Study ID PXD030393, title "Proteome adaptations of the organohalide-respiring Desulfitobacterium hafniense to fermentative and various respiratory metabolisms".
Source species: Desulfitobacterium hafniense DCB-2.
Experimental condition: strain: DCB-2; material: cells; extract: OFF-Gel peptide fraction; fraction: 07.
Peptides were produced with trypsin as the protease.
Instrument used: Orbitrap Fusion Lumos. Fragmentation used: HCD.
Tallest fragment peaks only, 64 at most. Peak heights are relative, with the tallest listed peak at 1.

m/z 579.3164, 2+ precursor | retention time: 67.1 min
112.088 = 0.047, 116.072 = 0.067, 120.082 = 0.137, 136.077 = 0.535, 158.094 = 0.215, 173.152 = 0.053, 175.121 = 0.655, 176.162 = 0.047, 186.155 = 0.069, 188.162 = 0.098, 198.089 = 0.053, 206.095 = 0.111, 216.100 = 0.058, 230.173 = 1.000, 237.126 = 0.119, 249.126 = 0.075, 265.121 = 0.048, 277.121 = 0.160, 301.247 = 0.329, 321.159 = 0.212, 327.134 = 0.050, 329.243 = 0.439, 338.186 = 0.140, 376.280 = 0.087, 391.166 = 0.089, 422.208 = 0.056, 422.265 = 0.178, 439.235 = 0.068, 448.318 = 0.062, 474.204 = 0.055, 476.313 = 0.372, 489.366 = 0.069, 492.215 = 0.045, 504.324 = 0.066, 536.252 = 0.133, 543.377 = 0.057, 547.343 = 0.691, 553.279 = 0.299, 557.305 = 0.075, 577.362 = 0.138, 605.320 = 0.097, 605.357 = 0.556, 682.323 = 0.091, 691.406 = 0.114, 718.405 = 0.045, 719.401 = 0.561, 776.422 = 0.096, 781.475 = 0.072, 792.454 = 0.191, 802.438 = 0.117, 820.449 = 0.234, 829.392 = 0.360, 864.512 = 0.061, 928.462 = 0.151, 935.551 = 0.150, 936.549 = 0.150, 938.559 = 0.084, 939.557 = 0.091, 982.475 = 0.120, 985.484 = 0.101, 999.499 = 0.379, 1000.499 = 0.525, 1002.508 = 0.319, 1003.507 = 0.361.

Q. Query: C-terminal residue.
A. Arginine, R.

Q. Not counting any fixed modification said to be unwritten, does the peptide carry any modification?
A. Yes. Modification(s): a TMT 6/10/11-plex tag on the N-terminus.

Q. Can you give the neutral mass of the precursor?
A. (m/z − 1.00728) × 2 = 1156.618 Da.

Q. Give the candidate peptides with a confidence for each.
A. (tmt)-VFENTYR (confident, 99%)

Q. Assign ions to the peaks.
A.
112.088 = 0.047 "imm R-NH3", 116.072 = 0.067 "unknown", 120.082 = 0.137 "imm F", 136.077 = 0.535 "imm Y", 158.094 = 0.215 "y1-NH3", 173.152 = 0.053 "unknown", 175.121 = 0.655 "y1", 176.162 = 0.047 "unknown", 186.155 = 0.069 "unknown", 188.162 = 0.098 "unknown", 198.089 = 0.053 "internal-NT-H2O", 206.095 = 0.111 "unknown", 216.100 = 0.058 "internal-NT", 230.173 = 1.000 "cleaved tag", 237.126 = 0.119 "internal-TY-CO", 249.126 = 0.075 "internal-FE-CO", 265.121 = 0.048 "internal-TY", 277.121 = 0.160 "internal-FE", 301.247 = 0.329 "a1", 321.159 = 0.212 "y2-NH3", 327.134 = 0.050 "unknown", 329.243 = 0.439 "b1", 338.186 = 0.140 "y2", 376.280 = 0.087 "unknown", 391.166 = 0.089 "internal-FEN", 422.208 = 0.056 "y3-NH3", 422.265 = 0.178 "unknown", 439.235 = 0.068 "y3", 448.318 = 0.062 "a2", 474.204 = 0.055 "unknown", 476.313 = 0.372 "b2", 489.366 = 0.069 "unknown", 492.215 = 0.045 "internal-FENT", 504.324 = 0.066 "unknown", 536.252 = 0.133 "y4-NH3", 543.377 = 0.057 "unknown", 547.343 = 0.691 "unknown", 553.279 = 0.299 "y4", 557.305 = 0.075 "unknown", 577.362 = 0.138 "a3", 605.320 = 0.097 "unknown", 605.357 = 0.556 "b3", 682.323 = 0.091 "y5", 691.406 = 0.114 "a4", 718.405 = 0.045 "unknown", 719.401 = 0.561 "b4", 776.422 = 0.096 "unknown", 781.475 = 0.072 "unknown", 792.454 = 0.191 "a5", 802.438 = 0.117 "b5-H2O", 820.449 = 0.234 "b5", 829.392 = 0.360 "y6", 864.512 = 0.061 "unknown", 928.462 = 0.151 "unknown", 935.551 = 0.150 "unknown", 936.549 = 0.150 "unknown", 938.559 = 0.084 "unknown", 939.557 = 0.091 "unknown", 982.475 = 0.120 "unknown", 985.484 = 0.101 "unknown", 999.499 = 0.379 "unknown", 1000.499 = 0.525 "unknown", 1002.508 = 0.319 "unknown", 1003.507 = 0.361 "unknown".

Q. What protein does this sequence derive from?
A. Nucleotide sugar dehydrogenase (Dhaf_4504, B8FWK7), residues 231 to 237.

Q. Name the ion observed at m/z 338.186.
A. m/z 338.186 is due to y2, that is, the last 2 residues (YR), charge 1+.

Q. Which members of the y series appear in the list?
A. y1, y2, y3, y4, y5 and y6.